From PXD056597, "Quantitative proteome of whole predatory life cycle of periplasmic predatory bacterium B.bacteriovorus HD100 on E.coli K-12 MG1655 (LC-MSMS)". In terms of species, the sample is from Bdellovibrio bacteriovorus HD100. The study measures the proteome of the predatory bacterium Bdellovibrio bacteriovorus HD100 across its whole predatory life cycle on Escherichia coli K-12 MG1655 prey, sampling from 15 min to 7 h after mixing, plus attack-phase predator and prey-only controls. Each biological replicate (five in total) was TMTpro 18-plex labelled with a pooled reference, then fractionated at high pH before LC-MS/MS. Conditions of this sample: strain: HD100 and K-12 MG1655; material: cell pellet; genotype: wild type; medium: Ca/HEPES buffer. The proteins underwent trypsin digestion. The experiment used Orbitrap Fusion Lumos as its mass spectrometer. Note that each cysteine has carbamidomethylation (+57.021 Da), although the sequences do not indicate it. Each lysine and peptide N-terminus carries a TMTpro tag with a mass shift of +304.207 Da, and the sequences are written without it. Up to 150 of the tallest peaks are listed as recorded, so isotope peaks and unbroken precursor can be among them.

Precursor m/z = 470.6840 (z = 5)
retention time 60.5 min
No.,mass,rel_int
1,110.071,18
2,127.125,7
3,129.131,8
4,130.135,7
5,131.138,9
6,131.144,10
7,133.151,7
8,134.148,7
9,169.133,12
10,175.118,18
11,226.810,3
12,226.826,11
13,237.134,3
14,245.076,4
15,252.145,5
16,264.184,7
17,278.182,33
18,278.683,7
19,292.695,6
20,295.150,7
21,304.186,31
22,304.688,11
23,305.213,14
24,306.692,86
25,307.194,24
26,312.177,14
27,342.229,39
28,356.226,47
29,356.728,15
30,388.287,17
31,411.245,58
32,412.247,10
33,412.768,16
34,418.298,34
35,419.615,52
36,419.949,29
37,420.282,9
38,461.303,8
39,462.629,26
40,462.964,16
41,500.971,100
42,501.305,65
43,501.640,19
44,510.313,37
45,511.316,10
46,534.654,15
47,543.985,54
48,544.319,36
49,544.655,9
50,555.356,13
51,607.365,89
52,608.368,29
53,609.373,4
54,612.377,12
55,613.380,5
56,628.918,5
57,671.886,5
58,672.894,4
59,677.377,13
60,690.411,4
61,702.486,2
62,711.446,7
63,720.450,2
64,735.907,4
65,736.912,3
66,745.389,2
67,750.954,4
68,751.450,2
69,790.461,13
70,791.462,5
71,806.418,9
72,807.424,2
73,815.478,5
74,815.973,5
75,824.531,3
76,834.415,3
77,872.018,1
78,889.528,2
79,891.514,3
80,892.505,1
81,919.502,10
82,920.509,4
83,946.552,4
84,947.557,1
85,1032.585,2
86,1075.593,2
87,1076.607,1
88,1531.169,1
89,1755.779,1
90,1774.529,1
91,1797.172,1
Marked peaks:
* 175.118 = y1
* 312.177 = y2
* 411.245 = y3
* 510.313 = y4
* 607.365 = y5
* 304.186 = y5^2
* 720.450 = y6
* 418.298 = b1
* 555.356 = b2
* 278.182 = b2^2
* 612.377 = b3
* 306.692 = b3^2
* 711.446 = b4
* 356.226 = b4^2
* 824.531 = b5
* 412.768 = b5^2
* 628.918 = b6^2
* 419.615 = b6^3
* 462.629 = b7^3
* 750.954 = b8^2
* 500.971 = b8^3
* 815.478 = b9^2
* 543.985 = b9^3
* 872.018 = b10^2
* 295.150 = y2-17
* 237.134 = internal-VH
* 245.076 = internal-ED
* 677.377 = internal-KED
* 702.486 = internal-GVLK
* 790.461 = internal-LKED
* 806.418 = internal-KEDE
* 110.071 = Imm-H
* 305.213 = intact tag
* 127.125 = reporter
* 129.131 = reporter
* 130.135 = reporter
* 131.138 = reporter
* 131.144 = reporter
* 133.151 = reporter
* 134.148 = reporter
* 278.683 = b2^2 M+1
* 304.688 = y5^2 M+1
* 307.194 = b3^2 M+1
* 356.728 = b4^2 M+1
* 412.247 = y3 M+1
* 419.949 = b6^3 M+1
* 420.282 = b6^3 M+2
* 462.964 = b7^3 M+1
* 501.305 = b8^3 M+1
* 501.640 = b8^3 M+2
* 511.316 = y4 M+1
* 544.319 = b9^3 M+1
* 544.655 = b9^3 M+2
* 608.368 = y5 M+1
* 609.373 = y5 M+2
* 613.380 = b3 M+1
* 751.450 = b8^2 M+1
* 791.462 = internal-LKED M+1
* 807.424 = internal-KEDE M+1
* 815.973 = b9^2 M+1
Call: LHGVLKEDELPVVHR (confidence 0.99)
PTMs: only the fixed ones; Calculated monoisotopic mass: 2348.3825 Da; Intensity explained: 87%; Cleavages seen: 14 of 14; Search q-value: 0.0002; Protein's organism: Bdellovibrio bacteriovorus; Observed mass: 2348.384 Da